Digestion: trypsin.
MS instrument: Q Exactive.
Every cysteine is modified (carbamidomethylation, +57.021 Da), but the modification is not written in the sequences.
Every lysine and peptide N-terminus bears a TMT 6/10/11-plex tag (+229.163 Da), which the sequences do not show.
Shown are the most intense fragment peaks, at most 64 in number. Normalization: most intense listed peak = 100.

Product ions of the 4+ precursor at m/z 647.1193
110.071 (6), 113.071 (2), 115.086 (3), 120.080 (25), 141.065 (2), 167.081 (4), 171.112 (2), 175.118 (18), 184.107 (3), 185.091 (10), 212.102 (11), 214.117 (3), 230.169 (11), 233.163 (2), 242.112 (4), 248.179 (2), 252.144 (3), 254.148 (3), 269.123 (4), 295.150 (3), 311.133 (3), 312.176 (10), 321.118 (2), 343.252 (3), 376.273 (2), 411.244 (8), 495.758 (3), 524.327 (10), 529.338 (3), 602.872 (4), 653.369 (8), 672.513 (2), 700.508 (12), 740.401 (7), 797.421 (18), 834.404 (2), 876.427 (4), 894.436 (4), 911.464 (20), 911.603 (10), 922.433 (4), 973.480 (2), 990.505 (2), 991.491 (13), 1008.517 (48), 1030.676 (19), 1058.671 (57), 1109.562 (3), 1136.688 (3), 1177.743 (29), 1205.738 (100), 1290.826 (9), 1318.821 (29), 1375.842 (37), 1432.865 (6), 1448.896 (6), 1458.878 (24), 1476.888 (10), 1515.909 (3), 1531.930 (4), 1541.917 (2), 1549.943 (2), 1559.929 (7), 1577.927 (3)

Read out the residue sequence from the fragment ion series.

Precursor: m/z 647.1193; charge: 4+; neutral mass: 2584.448 Da.

y ions read from the C-terminal end; the starting point is water plus a proton (19.018):
y1 175.118: +156.100 = R
y2 312.176: +137.058 = H
y3 411.244: +99.068 = V
y4 524.327: +113.083 = L/I
y5 653.369: +129.042 = E
y6 740.401: +87.032 = S
y7 797.421: +57.020 = G
y8 911.464: +114.043 = N
y9 1008.517: +97.053 = P
y10 1109.562: +101.045 = T
Final y -> MH+: 1475.89 = a gap, left open

b series, read from the N-terminus, beginning at a proton (1.007):
b1 343.252: +342.245 = L/I with the terminal +229.16
b2 700.508: +357.256 = K(+229.16)
b 911.603: +211.095 = a gap (could be N + P, in either order)
b 1058.671: +147.068 = F
b 1205.738: +147.067 = F
b 1318.821: +113.083 = L/I
b 1375.842: +57.021 = G
b 1476.888: +101.046 = T
b 1577.927: +101.039 = T

Putting the steps together: LK[211.095]FFLGTTPNGSELVHR. This is not a full sequence. Mass does not tell L from I, so L stands for either.

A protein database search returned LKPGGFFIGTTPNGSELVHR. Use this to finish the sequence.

Gap 211.095 -> PGG (211.096)
Calculated mass 2584.453 Da; observed 2584.448 Da.

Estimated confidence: 0.99
Fragment matches: 110.07 (H immonium) | 120.08 (F immonium) | 171.11 (int. IG) | 175.12 (y1+) | 184.11 (int. PN-CO) | 212.10 (int. PN) | 230.17 (cleaved tag) | 269.12 (int. PNG) | 295.15 (y2-NH3+) | 312.18 (y2+) | 343.25 (b1+) | 411.24 (y3+) | 495.76 (y9-H2O++) | 524.33 (y4+) | 653.37 (y5+) | 672.51 (a2+) | 700.51 (b2+) | 740.40 (y6+) | 797.42 (y7+) | 894.44 (y8-NH3+) | 911.46 (y8+) | 911.60 (b5+) | 990.51 (y9-H2O+) | 991.49 (y9-NH3+) | 1008.52 (y9+) | 1030.68 (a6+) | 1058.67 (b6+) | 1109.56 (y10+) | 1177.74 (a7+) | 1205.74 (b7+) | 1290.83 (a8+) | 1318.82 (b8+) | 1375.84 (b9+) | 1448.90 (a10+) | 1458.88 (b10-H2O+) | 1476.89 (b10+) | 1549.94 (a11+) | 1559.93 (b11-H2O+) | 1577.93 (b11+)